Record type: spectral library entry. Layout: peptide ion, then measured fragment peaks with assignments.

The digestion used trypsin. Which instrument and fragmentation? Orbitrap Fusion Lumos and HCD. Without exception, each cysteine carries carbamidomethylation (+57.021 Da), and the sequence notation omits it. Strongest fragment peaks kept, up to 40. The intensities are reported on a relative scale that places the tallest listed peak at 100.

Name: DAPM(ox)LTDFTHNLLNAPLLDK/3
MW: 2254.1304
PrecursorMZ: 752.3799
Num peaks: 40
159.075 25 a2
181.096 15
245.094 70 PM(ox) internal
262.138 38 y2
358.178 21 PM(ox)L internal
375.222 31 y3
439.253 26 PLLD internal
480.216 26
505.239 14
537.238 82
574.253 21 PM(ox)LTD internal
579.782 20
585.358 84 y5
593.779 37
624.356 27 y11^2
656.395 35 y6
663.353 12
669.027 19
669.361 27
684.686 20
690.360 100 y18^3
707.342 22
742.861 27
748.414 12 y13^2
770.437 70 y7
804.357 16
805.927 12 y14^2
829.380 17
856.451 41 y15^2
883.521 79 y8
904.483 15 y16-17^2
912.992 63 y16^2
954.510 18 y17-64^2
986.510 25 y17^2
996.604 43 y9
1003.037 15 y18-64^2
1035.036 18 y18^2
1110.647 60 y10
1127.531 14
1247.706 17 y11
Estimated probability: 0.99

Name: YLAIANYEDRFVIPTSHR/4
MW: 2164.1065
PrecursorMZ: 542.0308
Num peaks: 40
157.133 21 LA-28 internal
175.118 10 y1
183.148 6
185.127 10 LA internal
249.159 65 a2
277.153 28 b2
299.158 21 y5^2
341.217 5
348.190 15 b3
399.208 11 y3
500.255 17 y4
556.817 7 y9^2
579.297 9 y5-18
580.284 6 y5-17
597.307 100 y5
605.297 5 b10^2
614.331 6 y10^2
678.850 10 y11^2
710.390 9 y6
749.318 5
760.383 18 y12^2
764.364 6
808.893 7 y13-17^2
817.403 30 y13^2
843.916 8 y14-18^2
844.413 16 y14-17^2
852.921 88 y14^2
858.907 4
896.388 7
909.462 7 y15^2
911.434 4
924.417 5
933.437 6
967.457 5
995.452 13
1080.514 11
1108.535 12
1151.576 5
1179.572 13
1292.654 5
Estimated probability: 0.99

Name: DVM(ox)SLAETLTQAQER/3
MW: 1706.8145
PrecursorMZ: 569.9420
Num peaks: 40
159.090 7
175.117 22 y1
187.106 35 a2
187.142 7 TL-28 internal
199.179 31
215.101 10 b2
215.137 17 TL internal
227.174 12
230.112 8 TQ internal
235.073 11 M(ox)S internal
243.132 17
250.643 17
265.116 7
274.185 25
288.201 21
304.158 6 y2
307.154 7 y5-18^2
362.135 19 b3
403.228 15
431.156 14 b4-18
432.217 21 y3
500.279 78
503.254 56 y4
534.766 8
544.240 19 b5-18
562.253 8 b5
564.782 6 y10-18^2
614.285 13 y5-17
617.322 11
631.311 55 y5
633.287 12 b6
716.389 9
732.358 100 y6
743.434 11
744.439 11
845.362 7 b8-18
845.441 13 y7
928.482 7 y8-18
946.487 11 y8
1128.554 6 y10-18
Estimated probability: 0.99

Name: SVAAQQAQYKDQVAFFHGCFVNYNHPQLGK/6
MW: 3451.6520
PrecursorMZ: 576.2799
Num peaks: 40
159.112 100 y3^2
187.107 33 b2
200.102 17 AQ internal
204.133 13 y2
258.144 36 b3
271.139 15 AAQ internal
311.134 15
317.217 16 y3
329.181 26 b4
457.239 15 b5
542.328 89 y5
557.598 17 y14^3
585.298 19 b6
655.643 15 y16^3
668.322 20
679.321 25 y17^3
679.386 21 y6
691.576 16
695.583 17
695.831 47
696.081 54
717.844 16
718.095 20
718.345 18
745.604 15
745.854 23
746.104 16
755.379 25
767.363 30 y13^2
773.612 20
773.863 15
777.868 16
778.119 15
793.429 16 y7
835.893 26 y14^2
836.397 43 y14^2 iso1
909.426 13 y15^2
979.520 19
1018.979 18
1070.532 24 y9
Estimated probability: 0.99

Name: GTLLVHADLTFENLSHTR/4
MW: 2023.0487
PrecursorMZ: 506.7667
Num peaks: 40
159.075 9 b2
175.118 9 y1
187.143 11
199.179 16 LL-28 internal
221.127 9 TF-28 internal
227.174 10 LL internal
237.133 12 VH internal
249.122 10 TF internal
250.631 8 y4^2
254.149 19 b3-18
276.165 15 y2
277.117 11 FE internal
324.129 9 HAD internal
350.217 8 LVH internal
413.224 30 y3
419.710 9 y7-18^2
500.255 100 y4
502.252 12 y8^2
508.579 10
514.253 24 y13^3
520.249 9
536.280 11
552.773 9 y9^2
613.338 33 y5
623.325 9
649.364 18
702.346 12 y12^2
710.355 9 y6-17
727.381 63 y6
732.400 11
750.410 11
762.447 12
770.874 20 y13^2
838.412 9 y7-18
839.400 17 y7-17
845.482 18
856.422 40 y7
863.493 14
1003.490 22 y8
1104.536 11 y9
Estimated probability: 0.99